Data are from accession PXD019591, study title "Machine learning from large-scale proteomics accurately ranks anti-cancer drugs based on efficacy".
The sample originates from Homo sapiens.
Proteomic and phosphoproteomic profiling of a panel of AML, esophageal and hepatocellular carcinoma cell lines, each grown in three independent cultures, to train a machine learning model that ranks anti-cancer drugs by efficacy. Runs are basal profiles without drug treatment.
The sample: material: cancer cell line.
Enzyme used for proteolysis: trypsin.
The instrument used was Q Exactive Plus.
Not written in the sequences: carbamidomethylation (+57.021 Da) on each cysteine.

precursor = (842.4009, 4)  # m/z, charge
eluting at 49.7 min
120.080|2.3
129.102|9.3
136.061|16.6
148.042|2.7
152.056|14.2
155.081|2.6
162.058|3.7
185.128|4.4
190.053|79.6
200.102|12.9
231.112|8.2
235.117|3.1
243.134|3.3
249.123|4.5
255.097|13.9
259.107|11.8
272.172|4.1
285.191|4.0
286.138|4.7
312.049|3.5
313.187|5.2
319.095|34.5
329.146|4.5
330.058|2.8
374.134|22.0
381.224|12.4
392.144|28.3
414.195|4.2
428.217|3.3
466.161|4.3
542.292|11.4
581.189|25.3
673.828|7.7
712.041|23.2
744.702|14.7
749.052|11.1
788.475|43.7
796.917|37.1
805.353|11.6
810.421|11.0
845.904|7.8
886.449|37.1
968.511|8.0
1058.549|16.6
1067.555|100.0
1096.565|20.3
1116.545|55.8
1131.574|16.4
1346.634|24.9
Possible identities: {"(+42.01)-M(+15.99)EFDLGAALEPTSQKPGVGAGHGGDPKLS(+79.97)PHK": 0.90}
Molecular formula: C143H225N40O50PS
Theoretical neutral mass: 3365.5752 Da
Precursor mass error: -0.2 ppm
Matched intensity: 73%
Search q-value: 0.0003
Protein match: Immortalization up-regulated protein (IMUP, Q9GZP8)
Protein positions: 1-32
Measured neutral mass: 3365.574 Da
Peak annotations:
120.080|2.3 (imm(F))
129.102|9.3 (y1-H2O)
136.061|16.6 (?)
148.042|2.7 (?)
152.056|14.2 (?)
155.081|2.6 (internal PG)
162.058|3.7 (a1)
185.128|4.4 (internal AL)
190.053|79.6 (b1)
200.102|12.9 (internal GAA)
231.112|8.2 (?)
235.117|3.1 (internal PH)
243.134|3.3 (internal LE)
249.123|4.5 (?)
255.097|13.9 (b2-CH4SO)
259.107|11.8 (?)
272.172|4.1 (?)
285.191|4.0 (?)
286.138|4.7 (internal DLG)
312.049|3.5 (?)
313.187|5.2 (internal LGAA)
319.095|34.5 (b2)
329.146|4.5 (?)
330.058|2.8 (?)
374.134|22.0 (internal EFD-H2O)
381.224|12.4 (y3)
392.144|28.3 (internal EFD)
414.195|4.2 (internal PTSQ)
428.217|3.3 (?)
466.161|4.3 (b3)
542.292|11.4 (internal PTSQK)
581.189|25.3 (b4)
673.828|7.7 (?)
712.041|23.2 (?)
744.702|14.7 (y22³⁺)
749.052|11.1 (?)
788.475|43.7 (y7-H3PO4)
796.917|37.1 (y17-H3PO4²⁺)
805.353|11.6 (?)
810.421|11.0 (?)
845.904|7.8 (y17²⁺)
886.449|37.1 (y7)
968.511|8.0 (y20-H3PO4²⁺)
1058.549|16.6 (?)
1067.555|100.0 (y22-H3PO4²⁺)
1096.565|20.3 (?)
1116.545|55.8 (y22²⁺)
1131.574|16.4 (?)
1346.634|24.9 (?)